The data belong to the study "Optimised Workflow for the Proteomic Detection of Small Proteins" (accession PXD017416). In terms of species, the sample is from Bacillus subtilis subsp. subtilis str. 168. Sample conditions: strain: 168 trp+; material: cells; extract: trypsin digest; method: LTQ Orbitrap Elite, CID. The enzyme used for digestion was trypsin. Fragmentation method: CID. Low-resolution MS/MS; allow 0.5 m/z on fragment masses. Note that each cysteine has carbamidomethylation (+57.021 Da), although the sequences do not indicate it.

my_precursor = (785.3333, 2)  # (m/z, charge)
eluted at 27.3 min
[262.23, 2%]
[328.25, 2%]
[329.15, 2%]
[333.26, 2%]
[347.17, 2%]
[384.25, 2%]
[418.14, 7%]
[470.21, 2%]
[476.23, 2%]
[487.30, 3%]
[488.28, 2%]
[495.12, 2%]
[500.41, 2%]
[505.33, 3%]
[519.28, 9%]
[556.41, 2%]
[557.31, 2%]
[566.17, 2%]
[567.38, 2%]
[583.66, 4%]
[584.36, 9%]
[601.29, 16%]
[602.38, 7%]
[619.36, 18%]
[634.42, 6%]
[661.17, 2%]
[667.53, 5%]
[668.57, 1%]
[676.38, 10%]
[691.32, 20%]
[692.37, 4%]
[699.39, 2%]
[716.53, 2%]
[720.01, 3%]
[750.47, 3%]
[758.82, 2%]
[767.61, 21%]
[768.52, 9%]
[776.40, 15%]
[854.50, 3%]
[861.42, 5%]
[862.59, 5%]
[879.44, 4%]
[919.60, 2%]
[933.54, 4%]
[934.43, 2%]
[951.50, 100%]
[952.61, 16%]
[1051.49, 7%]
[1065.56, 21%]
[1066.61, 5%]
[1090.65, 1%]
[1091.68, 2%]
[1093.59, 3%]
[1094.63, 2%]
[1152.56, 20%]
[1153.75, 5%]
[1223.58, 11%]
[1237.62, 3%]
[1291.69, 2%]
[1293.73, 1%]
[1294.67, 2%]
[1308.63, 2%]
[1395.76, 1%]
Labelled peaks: 262.23 -> y2, 333.26 -> y3, 519.28 -> y5, 634.42 -> y6, 691.32 -> y7, 854.50 -> y8, 951.50 -> y9, 1065.56 -> y10, 1152.56 -> y11, 1223.58 -> y12, 676.38 -> y13(2+), 720.01 -> y14(2+), 418.14 -> b4, 505.33 -> b5, 619.36 -> b6, 879.44 -> b8, 1051.49 -> b10, 1237.62 -> b12, 1308.63 -> b13, 933.54 -> y9-H2O, 667.53 -> y13-H2O(2+), 487.30 -> b5-H2O, 601.29 -> b6-H2O, 861.42 -> b8-H2O, 776.40 -> parent-H2O(2+), 692.37 -> y7+i, 952.61 -> y9+i, 1066.61 -> y10+i, 1153.75 -> y11+i
Rank 1: MSQASNPYGDGEASR (firm, 99%)
Modified residues: none
Elemental formula: C62H96N20O26S
Precursor mass error: -0.3 ppm
Explained intensity: 75%
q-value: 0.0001
Source protein: UDP-N-acetylglucosamine 2-epimerase (mnaA, P39131)
Location: 343-357
Neutral mass: 1568.652 Da